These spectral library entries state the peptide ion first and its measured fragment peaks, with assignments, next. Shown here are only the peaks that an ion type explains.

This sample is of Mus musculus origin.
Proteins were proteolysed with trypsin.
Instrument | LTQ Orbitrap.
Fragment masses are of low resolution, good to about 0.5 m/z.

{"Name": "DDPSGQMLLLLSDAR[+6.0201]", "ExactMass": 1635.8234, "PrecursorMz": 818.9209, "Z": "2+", "mz_values": [1270.53, 1183.40, 1165.43, 1070.39, 1037.60, 957.34, 906.58, 844.28, 793.51, 776.48, 703.79, 680.26, 567.29, 454.21, 367.21, 252.22], "intensity_values": [180, 452, 157, 251, 171, 230, 115, 102, 215, 123, 999, 380, 232, 165, 83, 225], "annotation": ["b12", "b11", "b11-H2O or y10", "b10", "y9", "b9", "y8", "b8", "y7", "y7-NH3", "y13^2+", "y6", "y5", "y4 or b5-H2O", "y3", "y2"]}
Confidence: 99%